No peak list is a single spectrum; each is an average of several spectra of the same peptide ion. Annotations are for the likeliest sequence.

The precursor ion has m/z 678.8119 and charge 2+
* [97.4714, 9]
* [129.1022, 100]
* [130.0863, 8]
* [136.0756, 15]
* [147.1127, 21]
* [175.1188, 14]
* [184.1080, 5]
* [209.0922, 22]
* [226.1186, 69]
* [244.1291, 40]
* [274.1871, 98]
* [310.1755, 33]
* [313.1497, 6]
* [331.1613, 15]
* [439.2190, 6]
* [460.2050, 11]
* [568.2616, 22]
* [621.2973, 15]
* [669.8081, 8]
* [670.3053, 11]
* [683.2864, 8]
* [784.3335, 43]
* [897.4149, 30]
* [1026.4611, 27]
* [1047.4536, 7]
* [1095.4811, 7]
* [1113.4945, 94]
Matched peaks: 129.10 y1-H2O, 130.09 y1-NH3, 136.08 immonium Y, 147.11 y1, 226.12 b2-H2O, 244.13 b2, 310.18 y2, 313.15 b3-H2O, 331.16 b3, 439.22 y3, 460.21 b4, 568.26 y4, 621.30 y10^2, 669.81 precursor-H2O^2, 670.31 precursor-H2O^2+i, 683.29 y5, 784.33 y6, 897.41 y7, 1026.46 y8, 1047.45 b9, 1095.48 y9-H2O, 1113.49 y9
What it could be:
1. N[Deamidated]KSEITDEEYK [99%]
Calculated mass: 1355.6093 Da | Cleavages seen: 10 of 10 | Stretches of unproven order: none

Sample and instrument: Organism: Escherichia coli. Spectra were acquired by HCD fragmentation.